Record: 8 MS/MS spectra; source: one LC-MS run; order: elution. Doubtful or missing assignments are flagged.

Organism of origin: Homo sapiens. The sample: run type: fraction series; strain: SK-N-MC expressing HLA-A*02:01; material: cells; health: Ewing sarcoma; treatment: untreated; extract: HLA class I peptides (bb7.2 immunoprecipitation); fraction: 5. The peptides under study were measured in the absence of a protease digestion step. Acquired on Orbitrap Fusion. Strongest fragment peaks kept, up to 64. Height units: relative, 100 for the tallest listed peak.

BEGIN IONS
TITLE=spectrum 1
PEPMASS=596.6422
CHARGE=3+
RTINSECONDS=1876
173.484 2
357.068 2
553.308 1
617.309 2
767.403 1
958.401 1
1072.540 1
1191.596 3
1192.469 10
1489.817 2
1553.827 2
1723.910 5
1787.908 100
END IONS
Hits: {"RM[Oxidation]IEAVDNNLRPKSE": "60%"}
Peak identities: [(1072.540, "y_9+"), (617.309, "b_5+"), (1553.827, "b_13+"), (553.308, "b_5-CH4SO+"), (767.403, "b_7-CH4SO+"), (1489.817, "b_13-CH4SO+"), (1787.908, "precursor+")]

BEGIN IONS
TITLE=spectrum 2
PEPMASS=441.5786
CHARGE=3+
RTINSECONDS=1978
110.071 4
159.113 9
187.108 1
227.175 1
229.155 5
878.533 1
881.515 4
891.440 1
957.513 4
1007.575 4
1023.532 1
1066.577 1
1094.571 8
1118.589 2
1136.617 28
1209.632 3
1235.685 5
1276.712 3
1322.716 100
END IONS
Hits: {"SVEERSLRHPL": "99%"}
Peak identities: [(229.155, "y_2+"), (878.533, "y_7+"), (1007.575, "y_8+"), (1136.617, "y_9+"), (1235.685, "y_10+"), (187.108, "b_2+"), (957.513, "b_8+"), (1094.571, "b_9+"), (159.113, "a_2+"), (1066.577, "a_9+"), (1322.716, "precursor+"), (110.071, "immonium H")]

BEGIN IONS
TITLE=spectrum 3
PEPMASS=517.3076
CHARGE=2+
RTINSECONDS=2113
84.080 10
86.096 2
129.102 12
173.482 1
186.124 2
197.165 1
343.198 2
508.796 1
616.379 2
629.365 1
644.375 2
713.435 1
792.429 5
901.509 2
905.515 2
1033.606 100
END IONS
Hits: {"KLYTGKPNL": "90%"}
Peak identities: [(343.198, "y_3+"), (629.365, "y_6+"), (792.429, "y_7+"), (905.515, "y_8+"), (508.796, "precursor-NH3++"), (1033.606, "precursor+"), (84.080, "immonium K-NH3"), (86.096, "immonium L/I")]

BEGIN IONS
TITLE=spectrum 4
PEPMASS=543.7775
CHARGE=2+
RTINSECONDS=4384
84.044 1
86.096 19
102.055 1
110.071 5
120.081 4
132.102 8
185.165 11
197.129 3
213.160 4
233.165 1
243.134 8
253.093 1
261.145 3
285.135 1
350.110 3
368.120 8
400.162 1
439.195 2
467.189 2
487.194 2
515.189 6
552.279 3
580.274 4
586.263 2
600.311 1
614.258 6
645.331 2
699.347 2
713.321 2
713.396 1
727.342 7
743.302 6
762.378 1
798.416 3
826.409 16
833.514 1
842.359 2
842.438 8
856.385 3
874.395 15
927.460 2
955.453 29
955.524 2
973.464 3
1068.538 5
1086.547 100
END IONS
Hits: {"LVDDHFVEL": "99%"}
Peak identities: [(132.102, "y_1+"), (261.145, "y_2+"), (874.395, "y_7+"), (973.464, "y_8+"), (213.160, "b_2+"), (580.274, "b_5+"), (727.342, "b_6+"), (826.409, "b_7+"), (955.453, "b_8+"), (243.134, "y_2-H2O+"), (856.385, "y_7-H2O+"), (185.165, "a_2+"), (552.279, "a_5+"), (699.347, "a_6+"), (798.416, "a_7+"), (927.460, "a_8+"), (1086.547, "precursor+"), (253.093, "int DH"), (285.135, "int HF"), (368.120, "int DDH"), (400.162, "int DHF"), (467.189, "int VDDH"), (515.189, "int DDHF"), (84.044, "immonium E-H2O"), (86.096, "immonium L/I"), (102.055, "immonium E"), (110.071, "immonium H"), (120.081, "immonium F")]

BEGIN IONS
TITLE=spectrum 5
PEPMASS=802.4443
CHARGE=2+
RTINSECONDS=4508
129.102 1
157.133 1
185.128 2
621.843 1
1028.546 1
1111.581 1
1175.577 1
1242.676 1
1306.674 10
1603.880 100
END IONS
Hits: {"ALLPSVKEDKM[Oxidation]LML": "30%", "ALLPSVKEDKMLM[Oxidation]L": "25%"}
The peaks do not settle the modification site.
Peak identities (first sequence): [(1306.674, "y_11+"), (185.128, "b_2+"), (1242.676, "y_11-CH4SO+"), (157.133, "a_2+"), (1603.880, "precursor+")]

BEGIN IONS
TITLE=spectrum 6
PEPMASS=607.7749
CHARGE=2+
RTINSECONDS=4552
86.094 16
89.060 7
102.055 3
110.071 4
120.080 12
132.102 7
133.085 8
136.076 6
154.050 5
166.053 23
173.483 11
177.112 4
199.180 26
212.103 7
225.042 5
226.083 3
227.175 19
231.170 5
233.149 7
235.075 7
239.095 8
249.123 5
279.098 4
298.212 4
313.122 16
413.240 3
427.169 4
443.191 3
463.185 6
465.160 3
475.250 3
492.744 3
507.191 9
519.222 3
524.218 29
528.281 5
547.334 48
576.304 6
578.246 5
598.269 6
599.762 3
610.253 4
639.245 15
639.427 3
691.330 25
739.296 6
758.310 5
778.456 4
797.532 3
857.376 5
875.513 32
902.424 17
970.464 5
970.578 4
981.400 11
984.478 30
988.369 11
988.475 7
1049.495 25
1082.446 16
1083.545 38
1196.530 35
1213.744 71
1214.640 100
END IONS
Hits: {"ILADYDPNFM[Oxidation]": "99%"}
Peak identities: [(166.053, "y_1+"), (313.122, "y_2+"), (427.169, "y_3+"), (524.218, "y_4+"), (639.245, "y_5+"), (988.369, "y_8+"), (227.175, "b_2+"), (298.212, "b_3+"), (413.240, "b_4+"), (576.304, "b_5+"), (691.330, "b_6+"), (902.424, "b_8+"), (1049.495, "b_9+"), (102.055, "y_1-CH4SO+"), (249.123, "y_2-CH4SO+"), (507.191, "y_4-NH3+"), (199.180, "a_2+"), (465.160, "int ADYD"), (120.080, "immonium F"), (136.076, "immonium Y")]
Apparently also in the isolation window: SM[Oxidation]LDFENQTL [z=2] - y_1+ 132.102, y_2+ 233.149, b_2+ 235.075, b_4+ 463.185, y_4+ 475.250, b_5+ 610.253, b_6+ 739.296, b_8+ 981.400, b_9+ 1082.446

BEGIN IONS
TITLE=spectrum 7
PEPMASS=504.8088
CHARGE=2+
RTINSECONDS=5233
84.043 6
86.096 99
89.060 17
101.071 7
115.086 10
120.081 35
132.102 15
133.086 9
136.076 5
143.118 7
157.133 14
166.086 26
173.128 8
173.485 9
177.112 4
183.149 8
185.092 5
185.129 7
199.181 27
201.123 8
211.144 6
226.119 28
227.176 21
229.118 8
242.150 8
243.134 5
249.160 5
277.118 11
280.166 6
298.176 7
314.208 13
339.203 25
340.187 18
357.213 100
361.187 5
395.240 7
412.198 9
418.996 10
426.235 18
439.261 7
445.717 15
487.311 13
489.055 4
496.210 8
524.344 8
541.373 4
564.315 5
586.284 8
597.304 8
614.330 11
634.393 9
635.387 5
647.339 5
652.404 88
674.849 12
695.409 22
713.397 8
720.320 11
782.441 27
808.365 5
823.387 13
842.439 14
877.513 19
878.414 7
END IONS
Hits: {"LLSPLQPQL": "99%"}
Peak identities: [(132.102, "y_1+"), (357.213, "y_3+"), (695.409, "y_6+"), (782.441, "y_7+"), (227.176, "b_2+"), (314.208, "b_3+"), (524.344, "b_5+"), (652.404, "b_6+"), (877.513, "b_8+"), (242.150, "y_2-H2O+"), (243.134, "y_2-NH3+"), (339.203, "y_3-H2O+"), (340.187, "y_3-NH3+"), (634.393, "b_6-H2O+"), (199.181, "a_2+"), (173.128, "int LS-CO"), (183.149, "int PL-CO"), (185.092, "int SP"), (201.123, "int LS"), (211.144, "int PL"), (226.119, "int QP"), (280.166, "int LSP-H2O"), (298.176, "int LSP"), (426.235, "int SPLQ"), (564.315, "int PLQPQ"), (84.043, "immonium Q-NH3"), (86.096, "immonium L/I"), (101.071, "immonium Q")]

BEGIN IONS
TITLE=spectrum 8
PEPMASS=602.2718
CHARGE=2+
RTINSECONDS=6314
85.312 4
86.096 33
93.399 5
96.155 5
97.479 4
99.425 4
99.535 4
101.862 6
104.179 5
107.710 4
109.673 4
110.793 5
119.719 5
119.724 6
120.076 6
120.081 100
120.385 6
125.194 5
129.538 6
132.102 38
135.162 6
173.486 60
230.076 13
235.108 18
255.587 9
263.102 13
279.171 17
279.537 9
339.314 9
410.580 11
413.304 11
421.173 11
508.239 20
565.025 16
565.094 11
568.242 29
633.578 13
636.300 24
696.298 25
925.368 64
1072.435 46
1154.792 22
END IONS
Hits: {"GTFDFQNDFL": "99%"}
Peak identities: [(132.102, "y_1+"), (279.171, "y_2+"), (508.239, "y_4+"), (636.300, "y_5+"), (421.173, "b_4+"), (568.242, "b_5+"), (696.298, "b_6+"), (925.368, "b_8+"), (1072.435, "b_9+"), (230.076, "int ND"), (235.108, "int FD-CO"), (263.102, "int FD"), (86.096, "immonium L/I"), (120.081, "immonium F")]